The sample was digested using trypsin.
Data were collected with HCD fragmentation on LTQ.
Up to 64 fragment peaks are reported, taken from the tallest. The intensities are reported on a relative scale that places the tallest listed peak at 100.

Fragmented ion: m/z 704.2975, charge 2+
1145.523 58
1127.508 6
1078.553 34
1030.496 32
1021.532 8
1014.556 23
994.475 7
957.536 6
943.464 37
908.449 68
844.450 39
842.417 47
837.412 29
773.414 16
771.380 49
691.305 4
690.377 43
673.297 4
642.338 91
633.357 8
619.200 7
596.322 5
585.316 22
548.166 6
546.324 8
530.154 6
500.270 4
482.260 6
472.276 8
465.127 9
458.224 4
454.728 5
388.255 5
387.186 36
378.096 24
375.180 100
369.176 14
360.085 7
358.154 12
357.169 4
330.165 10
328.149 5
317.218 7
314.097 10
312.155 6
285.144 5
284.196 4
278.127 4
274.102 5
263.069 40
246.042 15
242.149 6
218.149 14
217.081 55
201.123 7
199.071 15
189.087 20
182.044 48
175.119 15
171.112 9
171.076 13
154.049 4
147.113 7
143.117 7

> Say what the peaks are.
171.08 int(ST-H2O), 175.12 y1, 189.09 int(ST), 199.07 b2-CH4SO, 263.07 b2, 278.13 y2, 314.10 b3-CH4SO, 357.17 y3-H2O, 358.15 y3-NH3, 360.09 b3-H2O, 375.18 y3, 378.10 b3, 465.13 b4, 548.17 b5-H2O, 585.32 y5, 619.20 b6-H2O, 642.34 y6, 771.38 y7, 842.42 y8, 943.46 y9, 1030.50 y10, 1127.51 y11-H2O, 1145.52 y11

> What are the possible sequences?
DM[Oxidation]DSTAEGPIPCR
ID confidence: near certain, 99%
Lower-ranked matches: n/a